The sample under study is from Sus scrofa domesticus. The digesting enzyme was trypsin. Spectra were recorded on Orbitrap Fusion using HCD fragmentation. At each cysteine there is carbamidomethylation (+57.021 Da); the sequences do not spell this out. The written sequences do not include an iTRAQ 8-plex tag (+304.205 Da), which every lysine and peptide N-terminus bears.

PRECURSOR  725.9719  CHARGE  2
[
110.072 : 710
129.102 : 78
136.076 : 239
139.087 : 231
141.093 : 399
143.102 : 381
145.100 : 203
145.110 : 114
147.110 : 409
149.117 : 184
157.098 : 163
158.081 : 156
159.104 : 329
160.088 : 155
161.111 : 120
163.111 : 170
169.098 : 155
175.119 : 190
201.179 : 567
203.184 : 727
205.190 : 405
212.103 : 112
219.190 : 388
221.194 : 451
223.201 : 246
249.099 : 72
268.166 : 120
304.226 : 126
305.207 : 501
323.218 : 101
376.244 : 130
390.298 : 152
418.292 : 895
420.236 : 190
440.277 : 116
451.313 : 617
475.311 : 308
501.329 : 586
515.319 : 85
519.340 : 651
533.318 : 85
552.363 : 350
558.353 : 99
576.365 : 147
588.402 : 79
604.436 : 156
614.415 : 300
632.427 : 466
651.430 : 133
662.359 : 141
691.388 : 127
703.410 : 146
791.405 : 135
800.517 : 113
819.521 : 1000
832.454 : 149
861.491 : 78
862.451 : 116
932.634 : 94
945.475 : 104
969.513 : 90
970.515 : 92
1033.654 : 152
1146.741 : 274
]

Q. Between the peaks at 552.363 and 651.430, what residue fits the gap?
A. The step is 99.067; valine (V) has residue mass 99.068 and matches it.

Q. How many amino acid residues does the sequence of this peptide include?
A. It has 8 residues.

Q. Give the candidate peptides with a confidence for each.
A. LTIPAVTK
Assignment confidence: high
Not ruled out: none close

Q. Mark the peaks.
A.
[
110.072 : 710 ?
129.102 : 78 ?
136.076 : 239 ?
139.087 : 231 ?
141.093 : 399 ?
143.102 : 381 ?
145.100 : 203 ?
145.110 : 114 ?
147.110 : 409 ?
149.117 : 184 ?
157.098 : 163 ?
158.081 : 156 ?
159.104 : 329 ?
160.088 : 155 ?
161.111 : 120 ?
163.111 : 170 ?
169.098 : 155 ?
175.119 : 190 ?
201.179 : 567 ?
203.184 : 727 ?
205.190 : 405 ?
212.103 : 112 ?
219.190 : 388 ?
221.194 : 451 ?
223.201 : 246 ?
249.099 : 72 ?
268.166 : 120 int PAV
304.226 : 126 ?
305.207 : 501 ?
323.218 : 101 ?
376.244 : 130 ?
390.298 : 152 a(1)+
418.292 : 895 b(1)+
420.236 : 190 ?
440.277 : 116 ?
451.313 : 617 y(1)+
475.311 : 308 ?
501.329 : 586 b(2)-H2O+
515.319 : 85 ?
519.340 : 651 b(2)+
533.318 : 85 ?
552.363 : 350 y(2)+
558.353 : 99 ?
576.365 : 147 ?
588.402 : 79 ?
604.436 : 156 a(3)+
614.415 : 300 b(3)-H2O+
632.427 : 466 b(3)+
651.430 : 133 y(3)+
662.359 : 141 ?
691.388 : 127 ?
703.410 : 146 ?
791.405 : 135 ?
800.517 : 113 b(5)+
819.521 : 1000 y(5)+
832.454 : 149 ?
861.491 : 78 ?
862.451 : 116 ?
932.634 : 94 ?
945.475 : 104 ?
969.513 : 90 ?
970.515 : 92 ?
1033.654 : 152 y(7)+
1146.741 : 274 ?
]

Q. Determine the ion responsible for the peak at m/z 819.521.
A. The m/z 819.521 peak is y(5)+, meaning the last 5 residues (PAVTK), charge 1+.

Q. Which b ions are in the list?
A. b1, b2, b3 and b5.